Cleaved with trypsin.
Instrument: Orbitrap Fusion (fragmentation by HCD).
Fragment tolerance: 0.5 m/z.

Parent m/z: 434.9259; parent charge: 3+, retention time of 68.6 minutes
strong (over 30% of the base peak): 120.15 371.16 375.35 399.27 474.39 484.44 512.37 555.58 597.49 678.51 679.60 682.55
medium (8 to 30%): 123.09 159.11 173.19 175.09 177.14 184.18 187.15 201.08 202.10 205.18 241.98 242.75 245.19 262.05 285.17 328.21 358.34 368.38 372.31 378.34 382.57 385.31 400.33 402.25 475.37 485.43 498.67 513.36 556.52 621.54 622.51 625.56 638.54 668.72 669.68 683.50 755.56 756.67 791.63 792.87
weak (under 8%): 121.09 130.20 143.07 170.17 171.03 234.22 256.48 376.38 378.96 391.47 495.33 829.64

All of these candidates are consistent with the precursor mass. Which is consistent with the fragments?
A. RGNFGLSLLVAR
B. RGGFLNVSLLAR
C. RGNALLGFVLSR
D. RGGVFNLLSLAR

The answer is RGNALLGFVLSR, option C. Compare the matched b and y ions: 5 for A, 3 for B, 14 for C and 3 for D.

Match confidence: 99%
What each peak is:
y1: 175.09
y3: 375.35
y4: 474.39
y5: 621.54
y6: 678.51
y7: 791.63
b3: 328.21
b4: 399.27
b5: 512.37
b6: 625.56
b7: 682.55
b8: 829.64
y2-17: 245.19
y3-17: 358.34
b5-17: 495.33
imm. F: 120.15
y3 isotope: 376.38
b4 isotope: 400.33
y4 isotope: 475.37
b5 isotope: 513.36
y5 isotope: 622.51
y6 isotope: 679.60
b7 isotope: 683.50